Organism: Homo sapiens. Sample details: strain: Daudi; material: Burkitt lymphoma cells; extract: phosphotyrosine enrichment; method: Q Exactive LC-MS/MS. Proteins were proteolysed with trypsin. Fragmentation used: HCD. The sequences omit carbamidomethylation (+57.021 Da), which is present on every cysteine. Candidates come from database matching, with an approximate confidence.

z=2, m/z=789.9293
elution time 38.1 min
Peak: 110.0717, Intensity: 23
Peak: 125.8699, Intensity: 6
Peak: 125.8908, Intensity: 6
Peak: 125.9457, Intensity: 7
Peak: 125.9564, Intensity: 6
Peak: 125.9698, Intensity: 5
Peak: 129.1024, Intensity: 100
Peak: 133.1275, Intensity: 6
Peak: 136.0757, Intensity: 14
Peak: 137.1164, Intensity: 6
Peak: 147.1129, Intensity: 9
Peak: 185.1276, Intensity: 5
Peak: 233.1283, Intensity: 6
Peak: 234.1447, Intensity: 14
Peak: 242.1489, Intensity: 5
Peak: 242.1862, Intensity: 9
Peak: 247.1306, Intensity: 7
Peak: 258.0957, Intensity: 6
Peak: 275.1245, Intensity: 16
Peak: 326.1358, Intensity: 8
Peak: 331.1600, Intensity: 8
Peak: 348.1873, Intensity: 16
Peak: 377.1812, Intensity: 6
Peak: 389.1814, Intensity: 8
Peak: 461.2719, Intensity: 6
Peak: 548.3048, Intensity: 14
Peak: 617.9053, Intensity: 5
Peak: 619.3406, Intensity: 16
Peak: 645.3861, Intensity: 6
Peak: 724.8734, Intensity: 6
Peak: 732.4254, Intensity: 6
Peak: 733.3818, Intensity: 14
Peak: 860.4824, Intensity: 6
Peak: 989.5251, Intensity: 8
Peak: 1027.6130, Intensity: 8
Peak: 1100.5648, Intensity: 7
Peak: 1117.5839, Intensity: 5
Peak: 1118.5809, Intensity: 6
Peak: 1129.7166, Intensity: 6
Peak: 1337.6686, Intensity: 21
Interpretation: IKGYQEQIASLNSK (confidence 99%)
Modifications: none
Elemental formula: C69H115N19O23
Theoretical neutral mass: 1577.8413 Da
Error: +1.7 ppm
Matched intensity: 67%
Cleavages seen: 12 of 13
From protein: Nesprin-1 (SYNE1, Q8NF91)
Location: 5788-5801
Observed mass: 1577.844 Da
Ions assigned:
- y1, 147.1129
- y2, 234.1447
- y3, 348.1873
- y4, 461.2719
- y5, 548.3048
- y6, 619.3406
- y7, 732.4254
- y8, 860.4824
- y9, 989.5251
- y10, 1117.5839
- y12, 1337.6686
- y13^2+, 733.3818
- b2, 242.1862
- b10, 1118.5809
- y1-H2O, 129.1024
- y3-NH3, 331.1600
- y13-NH3^2+, 724.8734
- b10-H2O, 1100.5648
- int(IA), 185.1276
- int(QI), 242.1489
- imm(Y), 136.0757